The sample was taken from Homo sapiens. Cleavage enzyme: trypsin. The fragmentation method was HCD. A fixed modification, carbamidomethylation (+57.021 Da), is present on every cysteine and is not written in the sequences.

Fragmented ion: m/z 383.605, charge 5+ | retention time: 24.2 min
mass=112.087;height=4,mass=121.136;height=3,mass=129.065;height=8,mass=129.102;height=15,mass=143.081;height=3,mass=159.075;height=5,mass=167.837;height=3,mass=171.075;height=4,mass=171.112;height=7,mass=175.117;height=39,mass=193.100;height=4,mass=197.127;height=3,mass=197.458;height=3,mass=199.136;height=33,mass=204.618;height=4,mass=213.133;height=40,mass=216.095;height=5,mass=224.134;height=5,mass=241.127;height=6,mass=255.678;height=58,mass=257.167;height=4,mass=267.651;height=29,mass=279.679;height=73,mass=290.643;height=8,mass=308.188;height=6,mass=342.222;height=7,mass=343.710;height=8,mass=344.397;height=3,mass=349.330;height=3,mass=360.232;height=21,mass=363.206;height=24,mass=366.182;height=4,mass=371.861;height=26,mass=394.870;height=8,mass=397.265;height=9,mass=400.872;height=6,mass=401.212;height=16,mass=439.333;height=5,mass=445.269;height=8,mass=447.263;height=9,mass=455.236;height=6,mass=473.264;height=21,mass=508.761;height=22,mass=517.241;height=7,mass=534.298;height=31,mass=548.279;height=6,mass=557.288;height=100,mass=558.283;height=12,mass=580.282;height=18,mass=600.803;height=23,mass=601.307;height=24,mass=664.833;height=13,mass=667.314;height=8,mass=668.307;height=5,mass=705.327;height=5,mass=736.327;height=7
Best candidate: RKGMLGASPNRPDSSGKR (99%)
Modifications: none; Bond coverage: 10 of 17; Protein match: Protein FAM219B (FAM219B, Q5XKK7); Protein positions: 84-101; Residues the ladder does not order: R1-G3, G6-A7, N10-D13, G16-K17
Peak annotations: 112.087 -> immonium R-NH3; 129.065 -> int(GA); 159.075 -> int(AS); 171.112 -> int(LG); 175.117 -> y1; 216.095 -> int(GAS); 224.134 -> y4^2+; 267.651 -> y5^2+; 342.222 -> b3; 360.232 -> y3; 371.861 -> y10^3+; 400.872 -> y11^3+; 445.269 -> a4; 447.263 -> y4; 455.236 -> int(SPNR); 473.264 -> b4; 508.761 -> y9^2+; 534.298 -> y5; 548.279 -> y10-H2O^2+; 557.288 -> y10^2+; 580.282 -> int(PNRPD); 600.803 -> y11^2+; 601.307 -> y11^2+ M+1; 664.833 -> y13^2+; 667.314 -> int(PNRPDS)